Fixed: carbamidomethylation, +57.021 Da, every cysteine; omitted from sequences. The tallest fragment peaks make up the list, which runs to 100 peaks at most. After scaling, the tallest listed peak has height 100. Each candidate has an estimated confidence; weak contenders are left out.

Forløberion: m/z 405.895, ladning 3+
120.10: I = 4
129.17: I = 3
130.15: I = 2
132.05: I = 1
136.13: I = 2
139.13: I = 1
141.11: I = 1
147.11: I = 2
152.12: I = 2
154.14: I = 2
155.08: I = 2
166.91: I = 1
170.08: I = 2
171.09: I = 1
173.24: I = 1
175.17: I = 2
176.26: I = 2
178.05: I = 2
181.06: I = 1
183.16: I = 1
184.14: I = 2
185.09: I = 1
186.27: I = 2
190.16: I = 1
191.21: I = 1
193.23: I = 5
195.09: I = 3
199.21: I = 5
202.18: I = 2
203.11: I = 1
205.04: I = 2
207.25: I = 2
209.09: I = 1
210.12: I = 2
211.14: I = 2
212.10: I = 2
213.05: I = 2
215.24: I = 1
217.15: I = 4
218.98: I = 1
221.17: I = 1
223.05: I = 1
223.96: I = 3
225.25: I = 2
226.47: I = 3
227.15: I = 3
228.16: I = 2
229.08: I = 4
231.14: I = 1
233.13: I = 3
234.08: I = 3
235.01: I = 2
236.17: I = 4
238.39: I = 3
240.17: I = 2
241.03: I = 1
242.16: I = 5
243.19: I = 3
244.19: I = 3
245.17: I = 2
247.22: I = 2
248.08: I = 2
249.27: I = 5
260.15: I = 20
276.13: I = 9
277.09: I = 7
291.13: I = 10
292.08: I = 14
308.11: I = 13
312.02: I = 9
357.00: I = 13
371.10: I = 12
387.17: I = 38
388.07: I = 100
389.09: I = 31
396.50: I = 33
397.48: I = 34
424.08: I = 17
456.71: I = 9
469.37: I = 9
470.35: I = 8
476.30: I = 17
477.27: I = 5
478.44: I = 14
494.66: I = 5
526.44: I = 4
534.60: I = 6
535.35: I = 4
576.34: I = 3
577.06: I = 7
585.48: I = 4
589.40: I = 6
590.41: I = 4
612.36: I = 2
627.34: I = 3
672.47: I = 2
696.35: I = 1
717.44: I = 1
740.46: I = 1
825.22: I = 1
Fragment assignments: 147.11: y1+; 233.13: a2+; 260.15: y2+; 357.00: y9+++; 371.10: b6++ or y3-H2O+; 469.37: y8-H2O++; 476.30: y4+; 477.27: y4+ isotope; 478.44: y8++; 589.40: y5+; 627.34: b5+
Interpretation: FIHTQLSEIK
Conf.: 0.99
Competing matches: none in contention
Molecular formula: C56H90N14O16 | Theoretical neutral mass: 1214.6659 Da | Bonds covered: 6 of 9 | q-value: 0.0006 | Protein: Nucleoporin NUP192 (NUP192, P47054) | Measured neutral mass: 1214.663 Da | Order not fixed by the main ion series: H3-Q5, S7-E8

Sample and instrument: Organism: Saccharomyces cerevisiae. Sample conditions: material: Snf2-GFP affinity purification; extract: GFP nanobody pull-down, in-gel trypsin digest. The digest was prepared with trypsin. Note that the instrument was Orbitrap Fusion. Fragment tolerance: 0.5 m/z.